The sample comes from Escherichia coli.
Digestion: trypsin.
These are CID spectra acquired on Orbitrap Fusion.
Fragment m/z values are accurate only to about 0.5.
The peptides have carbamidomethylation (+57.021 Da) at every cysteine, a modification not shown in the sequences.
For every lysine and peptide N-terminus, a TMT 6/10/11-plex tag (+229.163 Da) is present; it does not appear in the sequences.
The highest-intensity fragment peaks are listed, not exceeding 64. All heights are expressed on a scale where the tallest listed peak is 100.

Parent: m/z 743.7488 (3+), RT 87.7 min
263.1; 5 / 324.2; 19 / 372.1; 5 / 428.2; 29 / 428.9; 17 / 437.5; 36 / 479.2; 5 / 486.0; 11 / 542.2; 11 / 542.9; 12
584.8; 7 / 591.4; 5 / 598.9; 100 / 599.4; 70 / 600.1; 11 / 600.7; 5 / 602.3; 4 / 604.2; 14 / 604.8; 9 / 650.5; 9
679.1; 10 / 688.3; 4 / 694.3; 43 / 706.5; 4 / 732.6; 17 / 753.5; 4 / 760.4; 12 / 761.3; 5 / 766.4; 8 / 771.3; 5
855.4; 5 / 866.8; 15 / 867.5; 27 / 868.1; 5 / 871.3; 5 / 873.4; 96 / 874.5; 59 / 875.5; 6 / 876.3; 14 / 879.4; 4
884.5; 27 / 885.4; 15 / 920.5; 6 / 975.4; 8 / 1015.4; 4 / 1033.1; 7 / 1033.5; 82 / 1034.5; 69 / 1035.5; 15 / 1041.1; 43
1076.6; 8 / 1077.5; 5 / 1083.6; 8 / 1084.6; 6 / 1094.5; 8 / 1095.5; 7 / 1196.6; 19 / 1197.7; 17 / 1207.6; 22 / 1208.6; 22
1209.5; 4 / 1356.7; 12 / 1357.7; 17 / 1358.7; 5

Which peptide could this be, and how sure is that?
1. AATEGTIPLIPGISTVSELM (prob. 99%)

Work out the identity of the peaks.
263.1	y2
372.1	b2
437.5	b7++
479.2	y4
486.0	b8++
542.2	b9++
598.9	b10++
602.3	b4
679.1	y6
732.6	b13++
760.4	b6
761.3	b6 M+1
766.4	y7
855.4	b7-H2O
873.4	b7
874.5	b7 M+1
876.3	b16++
879.4	y8
1015.4	y10-H2O
1033.5	y10
1034.5	y10 M+1
1083.6	b9
1084.6	b9 M+1
1196.6	b10
1197.7	b10 M+1
1356.7	y13

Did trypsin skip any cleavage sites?
There are none.

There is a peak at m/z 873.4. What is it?
It is b7 at m/z 873.4: the first 7 residues (AATEGTI), charge 1+.